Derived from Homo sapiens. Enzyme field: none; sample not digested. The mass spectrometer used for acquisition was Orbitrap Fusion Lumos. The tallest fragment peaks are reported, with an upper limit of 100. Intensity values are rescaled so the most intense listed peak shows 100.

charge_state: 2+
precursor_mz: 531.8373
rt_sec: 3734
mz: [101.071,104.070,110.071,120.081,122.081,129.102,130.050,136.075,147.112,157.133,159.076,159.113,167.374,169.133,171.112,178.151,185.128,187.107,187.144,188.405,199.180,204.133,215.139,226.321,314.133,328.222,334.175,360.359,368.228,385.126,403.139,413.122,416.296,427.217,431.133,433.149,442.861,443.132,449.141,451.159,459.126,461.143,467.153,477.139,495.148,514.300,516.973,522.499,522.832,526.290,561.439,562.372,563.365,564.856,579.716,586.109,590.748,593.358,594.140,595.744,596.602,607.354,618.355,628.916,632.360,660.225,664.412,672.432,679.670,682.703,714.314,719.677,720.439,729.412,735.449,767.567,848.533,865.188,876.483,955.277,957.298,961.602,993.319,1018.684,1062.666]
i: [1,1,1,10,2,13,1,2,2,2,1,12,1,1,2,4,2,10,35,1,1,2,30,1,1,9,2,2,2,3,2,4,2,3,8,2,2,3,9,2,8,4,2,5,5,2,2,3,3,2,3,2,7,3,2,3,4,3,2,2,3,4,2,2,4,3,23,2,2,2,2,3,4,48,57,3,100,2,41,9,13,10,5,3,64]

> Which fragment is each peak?
664.412 [y6] | 735.449 [y7 +A] | 368.228 [y7++] | 215.139 [b2 +TL] | 328.222 [b3 +I] | 848.533 [b8] | 187.144 [a2] | 522.832 [parent-H2O++] | 1062.666 [parent] | 157.133 [int IA-CO] | 171.112 [int AV] | 185.128 [int IA]

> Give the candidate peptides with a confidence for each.
#1 TLIAVRPPVP: 90%

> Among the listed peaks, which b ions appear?
b2, b3 and b8.